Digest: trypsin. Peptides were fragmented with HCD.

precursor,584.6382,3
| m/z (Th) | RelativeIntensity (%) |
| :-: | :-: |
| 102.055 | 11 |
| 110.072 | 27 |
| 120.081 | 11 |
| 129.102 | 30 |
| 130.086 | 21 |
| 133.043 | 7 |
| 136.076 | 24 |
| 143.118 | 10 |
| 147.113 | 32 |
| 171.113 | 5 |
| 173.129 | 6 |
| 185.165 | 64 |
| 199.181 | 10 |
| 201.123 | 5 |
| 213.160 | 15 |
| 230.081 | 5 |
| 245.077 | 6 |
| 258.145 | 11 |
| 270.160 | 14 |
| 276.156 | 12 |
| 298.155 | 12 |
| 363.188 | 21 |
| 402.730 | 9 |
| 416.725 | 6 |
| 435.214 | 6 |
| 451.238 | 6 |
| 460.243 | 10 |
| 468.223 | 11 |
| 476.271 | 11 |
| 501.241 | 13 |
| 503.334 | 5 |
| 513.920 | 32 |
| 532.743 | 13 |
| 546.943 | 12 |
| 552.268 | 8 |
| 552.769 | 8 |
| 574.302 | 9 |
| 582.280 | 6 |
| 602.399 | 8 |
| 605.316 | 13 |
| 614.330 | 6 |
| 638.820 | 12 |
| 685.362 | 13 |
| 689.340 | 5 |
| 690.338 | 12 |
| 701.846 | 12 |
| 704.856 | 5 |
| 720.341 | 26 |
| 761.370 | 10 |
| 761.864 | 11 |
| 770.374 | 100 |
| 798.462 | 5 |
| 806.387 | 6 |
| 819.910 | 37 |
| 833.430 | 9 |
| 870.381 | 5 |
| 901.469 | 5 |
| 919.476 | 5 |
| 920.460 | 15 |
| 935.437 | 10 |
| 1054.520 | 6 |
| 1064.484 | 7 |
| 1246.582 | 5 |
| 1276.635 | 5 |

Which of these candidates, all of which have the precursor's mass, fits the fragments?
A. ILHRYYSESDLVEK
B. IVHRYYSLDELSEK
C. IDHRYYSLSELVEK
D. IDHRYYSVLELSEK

The answer is B. The counts of b and y ions that match are 4 for A, 19 for B, 6 for C and 11 for D.

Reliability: 99%
Identified fragments: 147.113 = y1 | 276.156 = y2 | 363.188 = y3 | 476.271 = y4 | 605.316 = y5 | 720.341 = y6 | 833.430 = y7 | 920.460 = y8 | 1246.582 = y10 | 701.846 = y11 2+ | 770.374 = y12 2+ | 513.920 = y12 3+ | 819.910 = y13 2+ | 546.943 = y13 3+ | 213.160 = b2 | 416.725 = b6 2+ | 919.476 = b7 | 460.243 = b7 2+ | 574.302 = b9 2+ | 1276.635 = b10 | 638.820 = b10 2+ | 129.102 = y1-H2O | 130.086 = y1-NH3 | 258.145 = y2-H2O | 761.370 = y12-H2O 2+ | 761.864 = y12-NH3 2+ | 901.469 = b7-H2O | 451.238 = b7-H2O 2+ | 185.165 = a2 | 173.129 = SL-CO internal | 201.123 = SL internal | 245.077 = DE internal | 102.055 = imm. E | 110.072 = imm. H | 136.076 = imm. Y